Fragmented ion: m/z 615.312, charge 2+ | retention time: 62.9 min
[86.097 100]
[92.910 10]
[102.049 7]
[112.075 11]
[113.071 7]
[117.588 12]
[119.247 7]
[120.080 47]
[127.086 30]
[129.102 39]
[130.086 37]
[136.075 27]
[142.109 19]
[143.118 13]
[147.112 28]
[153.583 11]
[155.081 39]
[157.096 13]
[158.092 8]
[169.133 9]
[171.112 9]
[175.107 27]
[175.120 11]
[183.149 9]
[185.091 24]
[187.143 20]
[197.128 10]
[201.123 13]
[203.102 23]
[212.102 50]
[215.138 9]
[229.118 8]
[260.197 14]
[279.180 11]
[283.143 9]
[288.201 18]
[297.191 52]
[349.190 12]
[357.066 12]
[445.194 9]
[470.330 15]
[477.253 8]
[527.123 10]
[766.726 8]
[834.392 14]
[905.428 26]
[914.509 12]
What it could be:
  GPGIADIEQAMK (prob. 99%)
Mods: none
Intensity explained: 41%
Bonds covered: 6 of 11
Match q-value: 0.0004
Protein: Serine/threonine-protein kinase RsbT (rsbT, A0A0K2GEQ4)
Residues the ladder does not order: G1-P2, D6-Q9, A10-M11
Peak identities:
86.097	immonium L/I
127.086	a2
129.102	y1-H2O
130.086	y1-NH3
147.112	y1
155.081	b2
212.102	b3
349.190	y3
834.392	y7
905.428	y8

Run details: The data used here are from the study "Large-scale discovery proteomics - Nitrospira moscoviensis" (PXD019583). The sample was sourced from Nitrospira moscoviensis. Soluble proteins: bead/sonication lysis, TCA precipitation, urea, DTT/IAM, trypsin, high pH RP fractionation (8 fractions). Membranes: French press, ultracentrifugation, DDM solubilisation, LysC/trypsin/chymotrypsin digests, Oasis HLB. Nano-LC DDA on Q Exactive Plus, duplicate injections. Recorded for this sample: run type: fraction series; strain: M-1; genome: NZ_CP011801.1; material: cells; medium: NOB mineral salts medium with nitrite; setting: membrane bioreactor, steady state; extract: soluble protein fraction, high pH reversed-phase fractionated; fraction: high pH fraction 3. The protease here was trypsin.